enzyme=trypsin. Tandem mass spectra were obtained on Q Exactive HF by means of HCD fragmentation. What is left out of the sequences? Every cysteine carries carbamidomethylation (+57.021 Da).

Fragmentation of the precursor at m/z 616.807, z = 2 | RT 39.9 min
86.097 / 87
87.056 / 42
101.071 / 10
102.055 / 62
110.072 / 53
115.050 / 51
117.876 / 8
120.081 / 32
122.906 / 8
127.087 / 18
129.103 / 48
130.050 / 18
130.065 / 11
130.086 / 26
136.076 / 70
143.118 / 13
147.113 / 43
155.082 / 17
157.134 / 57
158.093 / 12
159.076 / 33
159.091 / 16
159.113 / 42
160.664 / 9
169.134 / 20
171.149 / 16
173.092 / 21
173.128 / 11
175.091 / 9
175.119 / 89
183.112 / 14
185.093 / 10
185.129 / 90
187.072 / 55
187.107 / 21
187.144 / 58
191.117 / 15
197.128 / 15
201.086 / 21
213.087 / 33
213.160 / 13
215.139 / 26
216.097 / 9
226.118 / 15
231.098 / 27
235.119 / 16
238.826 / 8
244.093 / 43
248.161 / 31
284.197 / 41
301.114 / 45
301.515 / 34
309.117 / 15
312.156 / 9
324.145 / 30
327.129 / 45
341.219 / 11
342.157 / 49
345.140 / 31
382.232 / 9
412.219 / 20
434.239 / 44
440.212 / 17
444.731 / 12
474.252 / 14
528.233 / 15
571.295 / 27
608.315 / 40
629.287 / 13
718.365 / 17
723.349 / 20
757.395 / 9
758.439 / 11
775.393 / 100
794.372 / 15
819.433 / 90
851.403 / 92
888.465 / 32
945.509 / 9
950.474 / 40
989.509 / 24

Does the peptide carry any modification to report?
No, none to report.

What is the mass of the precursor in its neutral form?
Using (m/z − 1.00728) × 2, the mass is 1231.599 Da.

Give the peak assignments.
86.10 → immonium L/I
87.06 → a2
102.06 → immonium E
110.07 → immonium H
115.05 → b2
120.08 → immonium F
129.10 → y1-18
130.09 → y1-17
147.11 → y1
159.09 → immonium W
216.10 → a3
244.09 → b3
248.16 → y2
327.13 → b4-18
342.16 → int(GFH)
345.14 → b4
434.24 → y3
440.21 → b5-18
444.73 → y7^2
528.23 → int(GFHW)
571.30 → y4
718.37 → y5
775.39 → y6
888.47 → y7
989.51 → y8

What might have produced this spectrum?
GGETIGFHWTK
Probability correct: 99%
Probably mixed in: ALVVGADGSFAAR (2+), giving y1 175.12, b2 185.13, b3 284.20, y6 608.32, y9 851.40, y10 950.47